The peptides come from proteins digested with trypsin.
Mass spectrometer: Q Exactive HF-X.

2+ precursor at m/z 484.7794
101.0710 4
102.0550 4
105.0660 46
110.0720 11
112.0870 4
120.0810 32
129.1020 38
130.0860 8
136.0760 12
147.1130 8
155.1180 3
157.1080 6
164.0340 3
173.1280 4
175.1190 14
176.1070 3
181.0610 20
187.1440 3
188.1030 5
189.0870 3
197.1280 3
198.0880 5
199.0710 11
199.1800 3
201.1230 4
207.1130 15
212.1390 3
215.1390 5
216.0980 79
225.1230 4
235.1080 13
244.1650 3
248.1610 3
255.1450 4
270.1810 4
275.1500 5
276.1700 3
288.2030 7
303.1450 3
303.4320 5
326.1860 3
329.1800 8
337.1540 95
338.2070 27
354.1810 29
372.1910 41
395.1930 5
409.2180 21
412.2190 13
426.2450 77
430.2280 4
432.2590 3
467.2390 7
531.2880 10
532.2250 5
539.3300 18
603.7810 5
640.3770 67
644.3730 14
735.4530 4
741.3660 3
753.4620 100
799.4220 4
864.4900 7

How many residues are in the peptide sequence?
Its length is 9 residues.

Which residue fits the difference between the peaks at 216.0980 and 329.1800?
The match is leucine or isoleucine (L/I): gap 113.0820, residue mass 113.0841.

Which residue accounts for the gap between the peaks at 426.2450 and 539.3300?
The step is 113.0850; leucine or isoleucine (L/I) has residue mass 113.0841 and matches it.

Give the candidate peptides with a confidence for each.
SQLTIPGPR
Probability correct: 99%

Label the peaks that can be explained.
753.46 is y7, 216.10 is b2, 426.25 is y4, 409.22 is y4-NH3, 539.33 is y5, 175.12 is y1, 412.22 is b4-H2O, 199.07 is b2-NH3, 329.18 is b3, 864.49 is y8-NH3, 157.11 is y1-H2O, 198.09 is b2-H2O, 215.14 is LT internal, 188.10 is a2, 101.07 is immonium Q, 112.09 is immonium R-NH3, 430.23 is b4, 255.15 is y2-NH3, 735.45 is y7-H2O, 197.13 is LT-H2O internal, 432.26 is y8-H2O++, 187.14 is LT-CO internal

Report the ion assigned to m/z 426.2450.
m/z 426.2450 is due to y4, that is, the last 4 residues (PGPR), charge 1+.

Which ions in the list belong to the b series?
b2, b3 and b4.